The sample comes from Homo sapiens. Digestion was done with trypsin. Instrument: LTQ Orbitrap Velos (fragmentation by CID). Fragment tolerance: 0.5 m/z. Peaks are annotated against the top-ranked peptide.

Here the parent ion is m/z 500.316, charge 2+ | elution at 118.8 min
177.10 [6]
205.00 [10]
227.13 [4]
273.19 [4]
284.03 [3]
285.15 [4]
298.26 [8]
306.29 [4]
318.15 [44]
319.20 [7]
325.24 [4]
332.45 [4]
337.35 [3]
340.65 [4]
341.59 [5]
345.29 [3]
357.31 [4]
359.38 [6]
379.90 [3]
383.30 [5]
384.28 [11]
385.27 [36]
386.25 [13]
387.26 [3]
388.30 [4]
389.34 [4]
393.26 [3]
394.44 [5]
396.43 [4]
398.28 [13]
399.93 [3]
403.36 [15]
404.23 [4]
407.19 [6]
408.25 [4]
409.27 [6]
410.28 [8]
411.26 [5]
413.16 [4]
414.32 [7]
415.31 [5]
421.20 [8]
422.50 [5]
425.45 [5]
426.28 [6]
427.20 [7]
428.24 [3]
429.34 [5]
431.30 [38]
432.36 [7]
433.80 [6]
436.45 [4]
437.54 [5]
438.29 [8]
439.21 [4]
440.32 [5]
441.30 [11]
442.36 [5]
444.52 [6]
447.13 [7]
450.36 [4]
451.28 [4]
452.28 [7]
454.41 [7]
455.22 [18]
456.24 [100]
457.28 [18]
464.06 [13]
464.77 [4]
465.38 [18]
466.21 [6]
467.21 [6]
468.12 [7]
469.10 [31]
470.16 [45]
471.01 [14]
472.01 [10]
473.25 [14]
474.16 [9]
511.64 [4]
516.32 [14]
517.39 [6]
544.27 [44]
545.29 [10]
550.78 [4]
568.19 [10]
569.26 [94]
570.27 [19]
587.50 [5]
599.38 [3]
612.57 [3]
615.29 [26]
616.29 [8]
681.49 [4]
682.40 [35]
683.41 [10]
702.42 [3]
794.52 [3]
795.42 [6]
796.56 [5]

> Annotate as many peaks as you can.
  298.26 y2 +LR[Label:13C(6)15N(4)]
  385.27 y3 +S
  456.24 y4 +A
  569.26 y5 +L
  682.40 y6 +L
  795.42 y7 +L
  398.28 y7 2+
  205.00 b2 +GF
  318.15 b3 +L
  431.30 b4 +L
  544.27 b5 +L
  615.29 b6 +A
  702.42 b7 +S
  177.10 a2
  516.32 a5
  386.25 y3 isotope
  432.36 b4 isotope
  457.28 y4 isotope
  545.29 b5 isotope
  570.27 y5 isotope
  616.29 b6 isotope
  683.41 y6 isotope

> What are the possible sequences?
1. GFLLLASLR[Label:13C(6)15N(4)] | 0.99

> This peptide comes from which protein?
Thrombospondin-1 (THBS1, P07996), residues 87 to 95.